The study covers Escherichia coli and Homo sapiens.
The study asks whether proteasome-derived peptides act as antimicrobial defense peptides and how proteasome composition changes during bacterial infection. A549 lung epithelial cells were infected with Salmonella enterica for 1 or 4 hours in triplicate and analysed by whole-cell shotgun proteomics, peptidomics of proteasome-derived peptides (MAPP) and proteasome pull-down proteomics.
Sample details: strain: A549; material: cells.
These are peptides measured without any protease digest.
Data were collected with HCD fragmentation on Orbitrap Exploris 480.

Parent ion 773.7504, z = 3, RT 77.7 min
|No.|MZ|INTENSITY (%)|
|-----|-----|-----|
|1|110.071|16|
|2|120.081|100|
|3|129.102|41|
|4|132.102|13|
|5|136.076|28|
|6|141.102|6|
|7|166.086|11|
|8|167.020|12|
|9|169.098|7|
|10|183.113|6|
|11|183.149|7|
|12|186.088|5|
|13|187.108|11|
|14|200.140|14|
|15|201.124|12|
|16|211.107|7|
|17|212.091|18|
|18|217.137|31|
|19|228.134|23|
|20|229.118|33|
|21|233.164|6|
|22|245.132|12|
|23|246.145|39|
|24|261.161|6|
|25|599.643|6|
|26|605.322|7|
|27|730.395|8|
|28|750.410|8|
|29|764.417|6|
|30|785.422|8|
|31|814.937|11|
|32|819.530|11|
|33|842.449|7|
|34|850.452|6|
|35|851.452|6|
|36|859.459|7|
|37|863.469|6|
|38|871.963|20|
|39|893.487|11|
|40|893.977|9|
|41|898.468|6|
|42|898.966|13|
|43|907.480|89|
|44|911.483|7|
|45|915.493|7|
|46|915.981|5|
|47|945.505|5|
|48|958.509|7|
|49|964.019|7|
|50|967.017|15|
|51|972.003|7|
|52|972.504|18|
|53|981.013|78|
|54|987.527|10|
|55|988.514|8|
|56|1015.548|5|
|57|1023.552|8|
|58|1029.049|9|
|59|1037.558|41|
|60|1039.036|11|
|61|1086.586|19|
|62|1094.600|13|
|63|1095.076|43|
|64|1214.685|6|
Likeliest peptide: MLESIRKEVKGDLENAFLNL 99%
Chemical formula: C102H171N27O32S
Theoretical neutral mass: 2318.2304 Da
Precursor mass error: -0.5 ppm
Matched intensity: 63%
Order not fixed by the main ion series: E3-R6, K7-E8, G11-L13
Interpreted peaks: 120.081: immonium F; 132.102: y1; 183.113: internal SI-H2O; 186.088: internal NA; 201.124: internal SI; 217.137: a2; 228.134: y2-H2O; 229.118: y2-NH3; 233.164: internal FL-CO; 245.132: b2; 246.145: y2; 261.161: internal FL; 730.395: b6; 750.410: b13++; 814.937: b14++; 871.963: b15++; 898.468: b16-H2O++; 898.966: b16-NH3++; 907.480: b16++; 915.493: y8-H2O; 972.003: b17-H2O++; 972.504: b17-NH3++; 981.013: b17++; 987.527: b8; 1029.049: b18-NH3++; 1037.558: b18++; 1086.586: b9; 1094.600: y19++; 1214.685: b10